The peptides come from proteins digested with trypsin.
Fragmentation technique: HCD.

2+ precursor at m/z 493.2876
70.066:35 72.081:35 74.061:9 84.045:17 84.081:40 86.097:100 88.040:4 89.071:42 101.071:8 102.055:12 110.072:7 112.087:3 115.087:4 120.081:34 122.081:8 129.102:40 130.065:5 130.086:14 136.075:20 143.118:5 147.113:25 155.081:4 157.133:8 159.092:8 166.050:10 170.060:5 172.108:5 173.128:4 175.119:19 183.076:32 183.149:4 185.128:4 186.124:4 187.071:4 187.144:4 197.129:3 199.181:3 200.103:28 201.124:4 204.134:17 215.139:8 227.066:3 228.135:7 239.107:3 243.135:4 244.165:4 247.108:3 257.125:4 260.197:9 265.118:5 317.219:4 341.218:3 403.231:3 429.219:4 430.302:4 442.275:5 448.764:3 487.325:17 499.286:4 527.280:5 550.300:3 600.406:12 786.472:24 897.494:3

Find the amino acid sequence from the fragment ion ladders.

Precursor neutral mass is 984.561 Da (m/z 493.2876, charge state 2+).

Stepping through the y ions from the C-terminus, beginning from water plus a proton (19.018):
y1 147.113: +128.095 = K
y2 260.197: +113.084 = L/I
y4 430.302: +170.105 = a gap that fits A + V, or G + L/I (order open)
y5 487.325: +57.023 = G
y6 600.406: +113.081 = L/I
y ion 786.472: +186.066 = a gap that fits W, or A + D, or E + G (order open)
Beyond the last y ion, up to the whole peptide (MH+): 199.10 = a gap that fits A + Q (order open)

From the N-terminus, the b series, with one proton (1.007) as its origin:
b2 200.103: +199.096 = a gap that fits A + Q (order open)
b3 257.125: +57.022 = G

From b 257.125, y 600.406 and the neutral mass: 129.04 = E

Together the steps give [199.096]GELG[170.105]LK, with each open stretch written as its mass. Each L may be isoleucine.

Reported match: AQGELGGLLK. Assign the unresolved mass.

The gap of 199.096 is AQ, calculated 199.096.
The gap of 170.105 is GL, calculated 170.106.
Its calculated mass is 984.560 Da, and the precursor gives 984.561.

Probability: 99%
Labelled peaks: 147.11: y1 +K, 260.20: y2 +L, 430.30: y4 +GL, 487.33: y5 +G, 244.17: y5++, 600.41: y6 +L, 786.47: y8 +GE, 200.10: b2 +AQ, 257.13: b3 +G, 129.10: y1-H2O, 130.09: y1-NH3, 448.76: y9-H2O++, 183.08: b2-NH3, 172.11: a2, 228.14: internal LGG, 341.22: internal LGGL, 84.05: imm E-H2O, 84.08: imm K-NH3, 86.10: imm L/I, 101.07: imm Q, 102.06: imm E